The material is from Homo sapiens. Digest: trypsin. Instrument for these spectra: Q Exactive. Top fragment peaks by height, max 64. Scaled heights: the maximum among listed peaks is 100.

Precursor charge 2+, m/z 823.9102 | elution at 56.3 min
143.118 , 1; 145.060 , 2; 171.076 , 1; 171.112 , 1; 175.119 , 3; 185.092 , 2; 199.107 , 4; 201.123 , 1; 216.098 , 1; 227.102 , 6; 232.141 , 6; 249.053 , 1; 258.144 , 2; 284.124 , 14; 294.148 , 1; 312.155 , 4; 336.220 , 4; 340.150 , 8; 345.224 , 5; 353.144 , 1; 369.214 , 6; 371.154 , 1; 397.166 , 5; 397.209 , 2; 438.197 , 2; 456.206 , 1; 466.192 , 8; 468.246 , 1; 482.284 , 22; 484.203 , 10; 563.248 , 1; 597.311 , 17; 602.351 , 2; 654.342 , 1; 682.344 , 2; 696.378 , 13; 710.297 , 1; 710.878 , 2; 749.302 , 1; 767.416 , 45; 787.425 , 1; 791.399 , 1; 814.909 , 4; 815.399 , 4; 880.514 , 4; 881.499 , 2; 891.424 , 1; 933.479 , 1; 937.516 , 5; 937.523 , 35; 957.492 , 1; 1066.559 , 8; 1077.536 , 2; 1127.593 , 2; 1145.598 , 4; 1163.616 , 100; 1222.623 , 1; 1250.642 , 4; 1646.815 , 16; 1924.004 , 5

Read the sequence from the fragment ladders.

The precursor appears at m/z 823.9102 with charge 2+; its neutral mass is 1645.806 Da.

y series, read from the C-terminus, beginning at water plus a proton (19.018):
y1 175.119: +156.101 = R
y2 232.141: +57.022 = G
y3 345.224: +113.083 = L/I
y4 482.284: +137.060 = H
y5 597.311: +115.027 = D
y6 696.378: +99.067 = V
y7 767.416: +71.038 = A
y9 937.523: +170.107 = a gap, perhaps A + V, or G + L/I
y10 1066.559: +129.036 = E
y11 1163.616: +97.057 = P
y12 1250.642: +87.026 = S
What remains between the final y ion and the whole peptide (MH+)? 396.17 = unidentified residues

Take a proton (1.007) as the start and read the b series from the N-terminus:
b? 340.150: +339.143 = unidentified residues
b? 397.166: +57.016 = G
b? 484.203: +87.037 = S
b? 710.297: +226.094 = a gap, perhaps E + P

Combined: [gap 339.143]GSPE[gap 170.107]AVDHLGR. These steps give only the mass of each gap. Mass does not tell L from I, so L stands for either.

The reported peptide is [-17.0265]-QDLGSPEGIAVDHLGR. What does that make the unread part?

The gap of 339.143 is [-17.0265]-QDL, calculated 339.143.
The gap of 170.107 is GI, calculated 170.106.
Calculated mass 1645.806 Da; observed 1645.806 Da.

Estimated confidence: 0.99
Fragment matches: y1 = 175.12; y2 = 232.14; y3 = 345.22; y4 = 482.28; y5 = 597.31; y6 = 696.38; y7 = 767.42; y9 = 937.52; y10 = 1066.56; y11 = 1163.62; y12 = 1250.64; y13++ = 654.34; y14++ = 710.88; b3 = 340.15; b4 = 397.17; b5 = 484.20; b7 = 710.30; y11-H2O = 1145.60; b5-H2O = 466.19; b6-H2O = 563.25; b8-H2O = 749.30; a3 = 312.16; a5 = 456.21; prec-H2O++ = 814.91; prec-NH3++ = 815.40; prec = 1646.82; internal-LG-CO = 143.12; internal-GS = 145.06; internal-LG = 171.11; internal-SP = 185.09; internal-PE-CO = 199.11; internal-PE = 227.10; internal-LGS = 258.14; internal-PEG = 284.12; internal-GSPE = 371.15; internal-PEGI = 397.21; internal-PEGIA = 468.25